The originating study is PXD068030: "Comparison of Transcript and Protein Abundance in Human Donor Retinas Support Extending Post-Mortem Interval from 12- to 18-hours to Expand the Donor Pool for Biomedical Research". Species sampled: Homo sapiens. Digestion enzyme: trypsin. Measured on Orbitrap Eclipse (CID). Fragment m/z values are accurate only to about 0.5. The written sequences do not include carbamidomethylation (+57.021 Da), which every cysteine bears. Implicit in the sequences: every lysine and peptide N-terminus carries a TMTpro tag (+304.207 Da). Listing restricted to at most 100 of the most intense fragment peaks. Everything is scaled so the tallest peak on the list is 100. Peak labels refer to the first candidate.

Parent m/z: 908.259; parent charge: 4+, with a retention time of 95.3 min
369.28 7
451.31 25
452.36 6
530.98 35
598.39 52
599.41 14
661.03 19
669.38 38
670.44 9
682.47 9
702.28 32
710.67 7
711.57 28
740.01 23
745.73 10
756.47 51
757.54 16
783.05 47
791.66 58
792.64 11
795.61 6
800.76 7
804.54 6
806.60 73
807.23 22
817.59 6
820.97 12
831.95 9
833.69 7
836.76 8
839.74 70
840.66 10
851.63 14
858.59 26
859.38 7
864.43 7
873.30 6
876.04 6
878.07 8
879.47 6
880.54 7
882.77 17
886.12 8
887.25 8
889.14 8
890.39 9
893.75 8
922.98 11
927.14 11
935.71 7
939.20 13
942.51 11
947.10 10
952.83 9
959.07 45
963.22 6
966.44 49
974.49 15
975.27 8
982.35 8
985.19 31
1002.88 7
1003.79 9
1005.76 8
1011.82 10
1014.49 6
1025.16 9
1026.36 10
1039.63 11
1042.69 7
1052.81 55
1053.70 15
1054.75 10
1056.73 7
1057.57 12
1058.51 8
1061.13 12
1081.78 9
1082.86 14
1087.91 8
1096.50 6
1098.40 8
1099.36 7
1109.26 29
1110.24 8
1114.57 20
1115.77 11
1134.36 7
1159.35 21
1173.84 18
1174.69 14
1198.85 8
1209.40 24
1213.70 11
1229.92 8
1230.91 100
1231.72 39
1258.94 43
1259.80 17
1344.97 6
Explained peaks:
  451.31 y1
  598.39 y2
  669.38 y3
  756.47 y4
  942.51 y6
  1057.57 y7
  1114.57 y8
  1213.70 y9
  927.14 y16^2
  1056.73 y19^2
  369.28 b1^2
  530.98 b4^2
  661.03 b6^2
  711.57 b7^2
  831.95 b10^2
  939.20 b12^2
  974.49 b13^2
  1052.81 b15^2
  1109.26 b16^2
  1173.84 b17^2
  1209.40 b18^2
  1258.94 b19^2
  1344.97 b21^2
  817.59 b2-NH3
  1042.69 b4-H2O
  806.60 a2
  452.36 y1 iso1
  599.41 y2 iso1
  670.44 y3 iso1
  757.54 y4 iso1
  1058.51 y7 iso1
  1115.77 y8 iso1
Proposed peptides:
1. KPLLPYTPGSDVAGVIEAVGDN[+0.9840]ASAFK (90%)
Backbone bonds with an ion: 20 of 26 | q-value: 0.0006 | Source protein: Quinone oxidoreductase (CRYZ, Q08257) | Species: Homo sapiens | Residues whose order the peaks leave open: P2-L4, P5-Y6, G9-S10, G14-V15, N22-A23